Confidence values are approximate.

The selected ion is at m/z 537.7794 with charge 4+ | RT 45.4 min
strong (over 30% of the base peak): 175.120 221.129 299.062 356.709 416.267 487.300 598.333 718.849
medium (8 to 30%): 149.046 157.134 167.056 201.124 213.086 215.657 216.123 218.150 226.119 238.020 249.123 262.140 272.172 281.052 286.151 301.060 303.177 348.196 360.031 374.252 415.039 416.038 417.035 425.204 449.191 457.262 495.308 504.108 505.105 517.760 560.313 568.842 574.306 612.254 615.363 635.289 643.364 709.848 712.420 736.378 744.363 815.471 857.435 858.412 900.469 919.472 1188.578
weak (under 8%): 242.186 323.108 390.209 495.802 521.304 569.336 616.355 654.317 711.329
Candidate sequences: {"TFKDKEGIDLSSDPQALQR": "99%"}
PTMs: none | Precursor mass error: +1.2 ppm | Intensity explained: 47% | Backbone bonds with an ion: 10 of 18 | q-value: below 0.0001 | From protein: Chaperone protein DnaK (dnaK, D1J774) | Protein positions: 242-260 | Protein's organism: Ectocarpus siliculosus | Neutral mass: 2147.088 Da
Matched peaks: 175.120: y1, 201.124: LS internal, 213.086: DP internal, 221.129: a2, 226.119: PQ internal, 249.123: b2, 286.151: y2-NH3, 303.177: y2, 348.196: y6-NH3++, 356.709: y6++, 416.267: y3, 487.300: y4, 517.760: b9++, 574.306: b10++, 598.333: y5-NH3, 615.363: y5, 709.848: b13-H2O++, 712.420: y6, 718.849: b13++, 858.412: b16-NH3++, 919.472: b8

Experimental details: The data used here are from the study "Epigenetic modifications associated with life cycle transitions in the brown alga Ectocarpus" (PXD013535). Species sampled: Ectocarpus siliculosus. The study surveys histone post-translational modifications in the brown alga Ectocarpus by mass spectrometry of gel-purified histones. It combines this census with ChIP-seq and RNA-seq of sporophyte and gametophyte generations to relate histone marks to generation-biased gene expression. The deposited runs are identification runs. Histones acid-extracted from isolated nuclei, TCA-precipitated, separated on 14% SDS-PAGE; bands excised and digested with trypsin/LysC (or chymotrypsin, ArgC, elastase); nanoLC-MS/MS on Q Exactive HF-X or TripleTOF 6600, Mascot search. Sample conditions: strain: Ec32; material: histones from isolated nuclei; extract: acid-extracted histones, SDS-PAGE gel band, protease digest. Digestion: trypsin. Fragment spectra were generated by HCD and measured on Q Exactive HF-X.